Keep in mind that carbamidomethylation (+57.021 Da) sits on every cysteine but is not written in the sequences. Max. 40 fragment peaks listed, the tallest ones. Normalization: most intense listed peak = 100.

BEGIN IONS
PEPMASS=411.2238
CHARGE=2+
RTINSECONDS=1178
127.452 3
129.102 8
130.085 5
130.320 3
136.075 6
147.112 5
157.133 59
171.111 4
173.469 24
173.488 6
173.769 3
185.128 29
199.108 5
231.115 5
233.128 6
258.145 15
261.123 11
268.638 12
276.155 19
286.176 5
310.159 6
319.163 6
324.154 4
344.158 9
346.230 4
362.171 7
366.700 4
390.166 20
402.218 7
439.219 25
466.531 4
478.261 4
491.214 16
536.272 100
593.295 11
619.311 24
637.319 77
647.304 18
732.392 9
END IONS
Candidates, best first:
1. ALTPYEK | confident
Calculated monoisotopic mass: 820.4331 Da | Precursor error: -0.0 ppm | Intensity explained: 85% | Protein match: 60S ribosomal protein L35 (rpl35, B6JWH3) | Protein positions: 93-99 | Taxon: Schizosaccharomyces japonicus | Neutral mass: 820.433 Da
Peak identities:
- 147.11: y1
- 276.16: y2
- 439.22: y3
- 536.27: y4
- 268.64: y4++
- 637.32: y5
- 319.16: y5++
- 185.13: b2
- 286.18: b3
- 129.10: y1-H2O
- 130.09: y1-NH3
- 258.15: y2-H2O
- 619.31: y5-H2O
- 310.16: y5-H2O++
- 732.39: y6-H2O
- 366.70: y6-H2O++
- 157.13: a2
- 402.22: parent-H2O++
- 171.11: int TP-CO
- 199.11: int TP
- 233.13: int PY-CO
- 261.12: int PY
- 344.16: int TPY-H2O
- 362.17: int TPY
- 390.17: int PYE
- 491.21: int TPYE
- 136.08: imm(Y)

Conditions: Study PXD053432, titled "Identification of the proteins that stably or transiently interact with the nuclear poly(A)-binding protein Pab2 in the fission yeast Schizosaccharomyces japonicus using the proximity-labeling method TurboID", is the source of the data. Sample from Schizosaccharomyces japonicus. The sample: material: vegetative cells; genotype: parental strain (untagged); treatment: no bait (parental control); extract: streptavidin enrichment of biotinylated proteins. Proteins were subjected to digestion with trypsin. The instrument in this experiment was Orbitrap Fusion; ions were fragmented by HCD.